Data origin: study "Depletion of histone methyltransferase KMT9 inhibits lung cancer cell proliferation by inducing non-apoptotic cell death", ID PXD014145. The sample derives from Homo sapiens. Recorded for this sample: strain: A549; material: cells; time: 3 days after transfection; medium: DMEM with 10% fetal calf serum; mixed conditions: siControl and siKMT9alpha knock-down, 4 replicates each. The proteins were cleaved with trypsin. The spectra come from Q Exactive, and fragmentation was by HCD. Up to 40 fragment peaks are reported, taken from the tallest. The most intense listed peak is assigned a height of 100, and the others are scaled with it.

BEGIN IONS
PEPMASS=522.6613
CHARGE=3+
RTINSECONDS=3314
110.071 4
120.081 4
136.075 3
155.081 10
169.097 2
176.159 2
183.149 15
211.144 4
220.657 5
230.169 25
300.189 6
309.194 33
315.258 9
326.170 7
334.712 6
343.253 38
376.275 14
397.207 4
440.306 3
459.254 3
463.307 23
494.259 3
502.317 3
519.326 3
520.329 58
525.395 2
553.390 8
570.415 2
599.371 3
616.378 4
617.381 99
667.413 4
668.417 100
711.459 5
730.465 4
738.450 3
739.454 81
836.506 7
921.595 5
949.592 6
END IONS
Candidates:
* (+229.16)-LPLDAPLPGSK(+229.16), 99%
Formula: C67[13C]8H126N14[15N]2O19
Bond coverage: 10 of 10
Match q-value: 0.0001
Protein match: TBC1 domain family member 10A (TBC1D10A, Q9BXI6)
Protein positions: 412-422
Taxon: Homo sapiens
Order not fixed by the main ion series: none
Assigned peaks: 155.081 (internal-PG); 169.097 (internal-AP); 183.149 (internal-PL-CO); 211.144 (internal-PL); 230.169 (whole tag); 300.189 (y4-H2O(2+)); 309.194 (y4(2+)); 315.258 (a1); 326.170 (internal-PLD); 343.253 (b1); 376.275 (y1); 397.207 (internal-PLDA); 440.306 (b2); 463.307 (y2); 494.259 (internal-PLDAP); 502.317 (y3-H2O); 520.329 (y3); 525.395 (a3); 553.390 (b3); 599.371 (y4-H2O); 617.381 (y4); 668.417 (b4); 711.459 (a5); 730.465 (y5); 739.454 (b5); 836.506 (b6); 921.595 (a7); 949.592 (b7)